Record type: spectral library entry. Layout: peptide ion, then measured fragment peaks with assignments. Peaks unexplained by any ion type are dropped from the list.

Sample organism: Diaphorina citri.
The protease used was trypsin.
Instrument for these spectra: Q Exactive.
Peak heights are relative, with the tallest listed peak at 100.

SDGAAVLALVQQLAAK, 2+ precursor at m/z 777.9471
• 129.102 | 23 = y1-H2O+
• 130.086 | 18 = y1-NH3+
• 143.117 | 11 = int. AV-CO
• 147.113 | 24 = y1+
• 157.133 | 8 = int. LA-CO
• 171.112 | 17 = int. AV
• 185.128 | 13 = int. LA
• 200.102 | 21 = int. GAA
• 203.066 | 18 = b2+
• 218.149 | 28 = y2+
• 228.134 | 10 = int. VQ
• 242.080 | 13 = b3-H2O+
• 244.092 | 21 = int. DGA
• 260.087 | 55 = b3+
• 271.175 | 18 = y3-H2O+
• 284.198 | 13 = int. AVL
• 289.187 | 38 = y3+
• 299.171 | 20 = int. GAAV
• 303.129 | 15 = a4+
• 313.113 | 31 = b4-H2O+
• 313.187 | 16 = int. QLA
• 315.129 | 22 = int. DGAA
• 331.125 | 40 = b4+
• 374.166 | 21 = a5+
• 384.152 | 53 = b5-H2O+
• 402.162 | 83 = b5+
• 402.271 | 19 = y4+
• 441.246 | 16 = int. QQLA
• 483.219 | 33 = b6-H2O+
• 501.231 | 27 = b6+
• 530.327 | 24 = y5+
• 641.363 | 16 = y6-NH3+
• 658.386 | 34 = y6+
• 685.350 | 20 = b8+
• 757.454 | 67 = y7+
• 798.433 | 19 = b9+
• 870.538 | 67 = y8+
• 941.574 | 100 = y9+
• 1054.662 | 95 = y10+
• 1153.721 | 36 = y11+
Match probability: 0.99

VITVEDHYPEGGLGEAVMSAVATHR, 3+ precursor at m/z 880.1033
• 185.165 | 30 = a2+
• 187.071 | 10 = int. EG
• 201.123 | 5 = int. TV
• 213.159 | 14 = b2+
• 228.133 | 3 = int. GGL
• 229.117 | 5 = int. VE
• 258.108 | 14 = int. GEA
• 296.196 | 8 = b3-H2O+
• 300.155 | 5 = int. LGE
• 314.207 | 6 = b3+
• 343.196 | 21 = int. AVAT
• 371.199 | 6 = y7++
• 413.224 | 9 = y3+
• 436.725 | 9 = y8++
• 467.234 | 7 = y4-NH3+
• 484.263 | 25 = y4+
• 583.336 | 25 = y5+
• 640.298 | 11 = b12-H2O++
• 649.308 | 9 = b12++
• 654.369 | 26 = y6+
• 723.387 | 6 = y7-H2O+
• 725.354 | 7 = b14-H2O++
• 741.400 | 58 = y7+
• 794.408 | 8 = b7+
• 798.888 | 11 = b15++
• 825.396 | 8 = b16-H2O++
• 872.440 | 100 = y8+
• 939.462 | 6 = b8-H2O+
• 957.465 | 17 = b8+
• 971.514 | 28 = y9+
• 1042.540 | 20 = y10+
• 1171.573 | 8 = y11+
• 1183.574 | 9 = b10+
• 1228.606 | 15 = y12+
• 1297.608 | 20 = b12+
• 1410.669 | 12 = b13+
• 1467.691 | 6 = b14+
• 1596.732 | 8 = b15+
• 1667.804 | 10 = b16+
• 1681.821 | 12 = y17+
Match probability: 0.99

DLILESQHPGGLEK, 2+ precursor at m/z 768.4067
• 110.071 | 13 = imm H
• 129.102 | 16 = y1-H2O+
• 130.086 | 7 = y1-NH3+
• 147.113 | 11 = y1+
• 199.180 | 9 = int. LI-CO
• 201.123 | 62 = a2+
• 227.176 | 9 = int. LI
• 229.118 | 100 = b2+
• 243.133 | 15 = int. LE
• 258.143 | 7 = y2-H2O+
• 276.154 | 7 = y2+
• 342.202 | 56 = b3+
• 356.217 | 4 = int. ILE
• 455.286 | 10 = b4+
• 503.283 | 7 = y5+
• 582.323 | 6 = y6-H2O+
• 597.805 | 6 = y11++
• 598.307 | 8 = y11++ iso1
• 600.334 | 74 = y6+
• 719.387 | 7 = y7-H2O+
• 737.394 | 15 = y7+
• 848.435 | 7 = y8-NH3+
• 936.474 | 5 = b8+
• 952.482 | 30 = y9+
• 1063.520 | 7 = y10-H2O+
• 1081.524 | 29 = y10+
• 1176.599 | 5 = y11-H2O+
• 1194.614 | 33 = y11+
Match probability: 0.99

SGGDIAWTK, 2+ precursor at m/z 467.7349
• 74.061 | 17 = imm T
• 84.081 | 30 = imm K-NH3
• 86.097 | 100 = imm L/I
• 117.066 | 63 = a2+
• 129.102 | 41 = y1-H2O+
• 130.087 | 20 = y1-NH3+
• 145.061 | 94 = b2+
• 147.112 | 29 = y1+
• 159.093 | 21 = imm W
• 202.083 | 22 = b3+
• 230.149 | 17 = y2-H2O+
• 248.160 | 36 = y2+
• 317.106 | 22 = b4+
• 434.240 | 46 = y3+
• 505.275 | 38 = y4+
• 618.356 | 24 = y5+
Match probability: 0.99

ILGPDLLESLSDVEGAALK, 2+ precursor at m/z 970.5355
• 147.113 | 31 = y1+
• 199.181 | 30 = a2+
• 227.175 | 24 = b2+
• 258.107 | 10 = int. EGA
• 260.198 | 21 = y2+
• 268.165 | 13 = int. LGP
• 270.108 | 47 = int. GPD
• 326.170 | 23 = int. PDL
• 331.231 | 17 = y3+
• 383.192 | 29 = int. LGPD
• 459.292 | 30 = y5+
• 468.281 | 44 = a5+
• 478.265 | 31 = b5-H2O+
• 496.276 | 43 = b5+
• 581.369 | 18 = a6+
• 588.337 | 16 = y6+
• 609.361 | 38 = b6+
• 687.405 | 23 = y7+
• 802.426 | 14 = y8+
• 889.466 | 64 = y9+
• 1002.535 | 38 = y10+
• 1089.577 | 72 = y11+
• 1200.603 | 14 = y12-H2O+
• 1218.625 | 100 = y12+
• 1331.714 | 58 = y13+
Match probability: 0.99

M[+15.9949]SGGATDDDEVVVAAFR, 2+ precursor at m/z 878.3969
• 143.082 | 9 = int. AA
• 143.118 | 9 = int. VA-CO
• 171.113 | 12 = int. VA
• 175.119 | 26 = y1+
• 207.080 | 19 = a2+
• 235.074 | 58 = b2+
• 322.186 | 16 = y2+
• 349.118 | 14 = b4+
• 392.159 | 19 = a5+
• 393.224 | 29 = y3+
• 402.148 | 10 = b5-H2O+
• 420.153 | 19 = b5+
• 464.262 | 75 = y4+
• 563.330 | 61 = y5+
• 662.398 | 69 = y6+
• 761.466 | 32 = y7+
• 869.402 | 13 = precursor-H2O++
• 890.512 | 26 = y8+
• 1005.541 | 47 = y9+
• 1120.557 | 48 = y10+
• 1235.589 | 68 = y11+
• 1336.648 | 100 = y12+
• 1407.682 | 30 = y13+
• 1464.689 | 36 = y14+
• 1521.714 | 30 = y15+
• 1608.735 | 16 = y16+
Match probability: 0.99